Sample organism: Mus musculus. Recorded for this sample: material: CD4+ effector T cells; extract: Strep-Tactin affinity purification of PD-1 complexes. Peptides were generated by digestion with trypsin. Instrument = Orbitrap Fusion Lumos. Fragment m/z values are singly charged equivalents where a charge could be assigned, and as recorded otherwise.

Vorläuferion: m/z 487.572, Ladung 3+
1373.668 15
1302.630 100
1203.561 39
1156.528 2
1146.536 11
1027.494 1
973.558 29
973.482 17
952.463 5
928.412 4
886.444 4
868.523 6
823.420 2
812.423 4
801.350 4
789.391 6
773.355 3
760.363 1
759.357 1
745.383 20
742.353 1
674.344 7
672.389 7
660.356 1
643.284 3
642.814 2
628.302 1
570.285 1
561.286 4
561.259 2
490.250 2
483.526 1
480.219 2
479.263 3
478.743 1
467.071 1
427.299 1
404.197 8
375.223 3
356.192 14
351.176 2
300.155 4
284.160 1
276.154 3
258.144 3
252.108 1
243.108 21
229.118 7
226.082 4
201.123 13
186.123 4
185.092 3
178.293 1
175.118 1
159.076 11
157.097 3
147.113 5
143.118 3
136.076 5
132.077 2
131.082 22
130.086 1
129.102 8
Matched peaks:
- 147.113: y1 +K
- 276.154: y2 +E
- 375.223: y3 +V
- 490.250: y4 +D
- 561.286: y5 +A
- 660.356: y6 +V
- 823.420: y7 +Y
- 952.463: y8 +E
- 1146.536: y9 +H(+57.02)
- 1203.561: y10 +G
- 1302.630: y11 +V
- 1373.668: y12 +A
- 159.076: b2 +SA
- 258.144: b3 +V
- 801.350: b7
- 129.102: y1-H2O
- 130.086: y1-NH3
- 642.814: y11-H2O++
- 131.082: a2
- 773.355: a7
- 157.097: int. VG
- 201.123: int. VE-CO
- 229.118: int. VE
- 252.108: int. GH(+57.02)
- 351.176: int. VGH(+57.02)
- 480.219: int. VGH(+57.02)E
- 136.076: Y immonium
Proposed sequence: SAVGH(+57.02)EYVADVEK [likely]; (+57.02)-SAVGHEYVADVEK [long shot]
Positional isomers that this scan does not fully resolve.
Protein match: Hematopoietic lineage cell-specific protein (Hcls1, P49710)
Residues: 97-109
Species: Mus musculus
Neutral mass: 1459.694 Da